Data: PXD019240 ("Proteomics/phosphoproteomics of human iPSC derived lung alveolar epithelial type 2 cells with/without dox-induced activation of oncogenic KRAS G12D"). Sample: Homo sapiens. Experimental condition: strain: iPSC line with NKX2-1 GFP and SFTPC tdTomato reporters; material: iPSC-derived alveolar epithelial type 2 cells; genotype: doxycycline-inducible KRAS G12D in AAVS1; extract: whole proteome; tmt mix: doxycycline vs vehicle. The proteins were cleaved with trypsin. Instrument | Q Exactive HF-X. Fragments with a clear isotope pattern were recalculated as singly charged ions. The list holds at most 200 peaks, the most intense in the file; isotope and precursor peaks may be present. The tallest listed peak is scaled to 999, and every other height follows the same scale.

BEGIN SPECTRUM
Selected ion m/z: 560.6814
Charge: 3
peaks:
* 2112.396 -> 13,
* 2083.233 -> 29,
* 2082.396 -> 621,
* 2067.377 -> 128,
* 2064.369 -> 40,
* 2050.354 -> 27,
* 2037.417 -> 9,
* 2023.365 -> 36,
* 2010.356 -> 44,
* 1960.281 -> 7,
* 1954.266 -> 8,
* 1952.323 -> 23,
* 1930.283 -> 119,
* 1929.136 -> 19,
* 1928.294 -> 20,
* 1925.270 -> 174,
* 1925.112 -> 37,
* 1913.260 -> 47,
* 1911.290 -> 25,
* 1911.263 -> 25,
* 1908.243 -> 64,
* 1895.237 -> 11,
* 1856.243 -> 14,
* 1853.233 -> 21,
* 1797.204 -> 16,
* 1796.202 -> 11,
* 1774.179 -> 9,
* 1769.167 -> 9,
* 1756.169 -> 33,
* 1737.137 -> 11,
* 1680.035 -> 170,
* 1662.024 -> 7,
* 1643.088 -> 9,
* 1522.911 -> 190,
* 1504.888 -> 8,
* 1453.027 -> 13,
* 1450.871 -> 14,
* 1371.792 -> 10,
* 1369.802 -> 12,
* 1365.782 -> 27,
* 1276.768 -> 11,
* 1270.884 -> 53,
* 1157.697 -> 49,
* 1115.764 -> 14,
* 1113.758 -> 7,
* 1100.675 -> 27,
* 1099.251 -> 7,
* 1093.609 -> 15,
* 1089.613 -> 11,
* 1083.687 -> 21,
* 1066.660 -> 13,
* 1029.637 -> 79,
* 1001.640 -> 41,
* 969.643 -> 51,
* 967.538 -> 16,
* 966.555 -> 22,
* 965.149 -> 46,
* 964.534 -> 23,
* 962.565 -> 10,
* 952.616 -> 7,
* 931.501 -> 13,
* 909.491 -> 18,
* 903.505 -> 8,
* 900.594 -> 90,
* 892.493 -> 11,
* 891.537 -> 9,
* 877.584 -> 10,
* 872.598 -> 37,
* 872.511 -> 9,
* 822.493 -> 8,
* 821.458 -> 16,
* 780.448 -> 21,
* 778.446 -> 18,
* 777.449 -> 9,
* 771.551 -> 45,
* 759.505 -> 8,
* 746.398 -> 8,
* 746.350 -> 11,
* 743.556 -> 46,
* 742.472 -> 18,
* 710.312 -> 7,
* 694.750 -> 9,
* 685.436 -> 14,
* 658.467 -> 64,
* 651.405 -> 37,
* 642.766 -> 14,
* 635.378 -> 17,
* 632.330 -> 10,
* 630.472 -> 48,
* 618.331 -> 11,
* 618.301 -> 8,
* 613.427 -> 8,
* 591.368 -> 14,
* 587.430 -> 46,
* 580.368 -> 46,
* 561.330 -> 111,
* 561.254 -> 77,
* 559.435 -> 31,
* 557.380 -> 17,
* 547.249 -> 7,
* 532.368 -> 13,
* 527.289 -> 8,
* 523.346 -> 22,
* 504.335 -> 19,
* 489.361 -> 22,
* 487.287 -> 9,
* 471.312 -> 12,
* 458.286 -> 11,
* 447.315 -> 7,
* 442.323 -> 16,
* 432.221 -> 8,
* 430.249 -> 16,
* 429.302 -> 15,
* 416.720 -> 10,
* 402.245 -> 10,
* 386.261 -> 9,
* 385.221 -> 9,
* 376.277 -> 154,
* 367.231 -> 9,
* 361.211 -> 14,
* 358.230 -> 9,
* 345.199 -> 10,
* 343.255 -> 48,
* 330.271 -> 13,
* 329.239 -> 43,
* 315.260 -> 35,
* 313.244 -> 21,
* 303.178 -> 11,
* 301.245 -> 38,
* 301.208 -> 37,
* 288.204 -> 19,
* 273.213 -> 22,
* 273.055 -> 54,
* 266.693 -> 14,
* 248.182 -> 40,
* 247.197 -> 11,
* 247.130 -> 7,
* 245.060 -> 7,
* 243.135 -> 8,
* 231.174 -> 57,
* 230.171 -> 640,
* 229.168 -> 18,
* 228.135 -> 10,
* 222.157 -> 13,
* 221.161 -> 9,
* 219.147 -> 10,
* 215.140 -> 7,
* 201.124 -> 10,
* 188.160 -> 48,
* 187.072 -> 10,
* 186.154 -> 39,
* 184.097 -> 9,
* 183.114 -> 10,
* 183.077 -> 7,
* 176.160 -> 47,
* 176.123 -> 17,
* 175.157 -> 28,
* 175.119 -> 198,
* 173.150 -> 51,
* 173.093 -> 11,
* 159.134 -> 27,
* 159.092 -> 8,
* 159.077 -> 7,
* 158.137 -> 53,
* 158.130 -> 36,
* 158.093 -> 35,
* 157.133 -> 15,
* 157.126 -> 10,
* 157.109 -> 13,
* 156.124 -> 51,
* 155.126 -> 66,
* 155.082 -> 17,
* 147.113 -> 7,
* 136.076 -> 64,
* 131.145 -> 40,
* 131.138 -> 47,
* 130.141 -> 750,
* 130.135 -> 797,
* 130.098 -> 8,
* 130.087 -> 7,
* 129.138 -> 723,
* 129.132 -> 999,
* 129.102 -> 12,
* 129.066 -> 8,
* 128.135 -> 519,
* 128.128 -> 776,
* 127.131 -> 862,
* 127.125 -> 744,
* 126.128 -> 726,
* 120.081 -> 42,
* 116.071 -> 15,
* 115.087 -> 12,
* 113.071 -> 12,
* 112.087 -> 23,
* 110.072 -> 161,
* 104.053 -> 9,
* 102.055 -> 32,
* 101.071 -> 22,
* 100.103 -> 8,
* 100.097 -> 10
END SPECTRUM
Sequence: (tmt)-K(tmt)ALEEAGFK(tmt)
Assignment confidence: high, 99%
Modified residues: a TMT 6/10/11-plex tag on the N-terminus, a TMT 6/10/11-plex tag on K1 and a TMT 6/10/11-plex tag on K9
Molecular formula: C69[13C]12H133N14[15N]3O20
Error: -0.2 ppm
Intensity explained: 65%
Residues the ladder does not order: none
Assignments: 376.277 -> y1 | 523.346 -> y2 | 580.368 -> y3 | 651.405 -> y4 | 780.448 -> y5 | 909.491 -> y6 | 1093.609 -> y8 | 587.430 -> b1 | 658.467 -> b2 | 771.551 -> b3 | 900.594 -> b4 | 1029.637 -> b5 | 1100.675 -> b6 | 1157.697 -> b7 | 630.472 -> a2 | 743.556 -> a3 | 872.598 -> a4 | 1001.640 -> a5 | 1680.035 -> prec | 102.055 -> immonium E | 120.081 -> immonium F | 230.171 -> tag ion | 126.128 -> reporter ion | 127.125 -> reporter ion | 127.131 -> reporter ion | 128.128 -> reporter ion | 128.135 -> reporter ion | 129.132 -> reporter ion | 129.138 -> reporter ion | 130.135 -> reporter ion | 130.141 -> reporter ion | 131.138 -> reporter ion | 131.145 -> reporter ion | 231.174 -> tag ion isotope